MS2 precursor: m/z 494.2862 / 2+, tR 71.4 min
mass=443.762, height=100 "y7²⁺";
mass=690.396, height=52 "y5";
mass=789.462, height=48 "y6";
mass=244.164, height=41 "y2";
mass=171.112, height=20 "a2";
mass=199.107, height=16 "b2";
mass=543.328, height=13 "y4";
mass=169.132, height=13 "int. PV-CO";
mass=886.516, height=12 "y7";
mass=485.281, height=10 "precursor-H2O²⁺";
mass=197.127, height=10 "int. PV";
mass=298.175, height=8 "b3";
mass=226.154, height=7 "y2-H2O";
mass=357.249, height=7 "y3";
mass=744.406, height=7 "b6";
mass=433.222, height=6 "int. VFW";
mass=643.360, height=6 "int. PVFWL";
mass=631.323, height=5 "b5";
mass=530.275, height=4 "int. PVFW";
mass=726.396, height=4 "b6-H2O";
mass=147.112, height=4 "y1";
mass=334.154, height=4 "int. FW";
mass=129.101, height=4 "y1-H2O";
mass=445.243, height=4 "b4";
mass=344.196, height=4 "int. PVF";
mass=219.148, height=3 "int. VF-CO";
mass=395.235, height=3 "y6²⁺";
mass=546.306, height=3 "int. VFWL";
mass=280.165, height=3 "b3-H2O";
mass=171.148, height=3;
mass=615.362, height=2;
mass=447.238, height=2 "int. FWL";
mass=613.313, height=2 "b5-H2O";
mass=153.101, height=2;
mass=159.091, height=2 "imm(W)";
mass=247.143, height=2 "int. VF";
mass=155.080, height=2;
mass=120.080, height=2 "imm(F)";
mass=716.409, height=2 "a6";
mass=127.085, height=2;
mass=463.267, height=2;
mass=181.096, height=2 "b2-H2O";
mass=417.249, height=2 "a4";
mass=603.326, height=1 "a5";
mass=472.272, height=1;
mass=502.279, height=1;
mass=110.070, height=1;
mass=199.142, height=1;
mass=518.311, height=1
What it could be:
#1 TPVFWLPK: high, 99%
Monoisotopic mass: 986.5589 Da; Explained intensity: 96%; Bonds covered: 7 of 7; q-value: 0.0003; Observed mass: 986.558 Da; Residues the ladder does not order: none

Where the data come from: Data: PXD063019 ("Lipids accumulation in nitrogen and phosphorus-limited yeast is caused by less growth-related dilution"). The study covers Yarrowia lipolytica and Rhodotorula toruloides. Digested with trypsin. Fragmentation: HCD.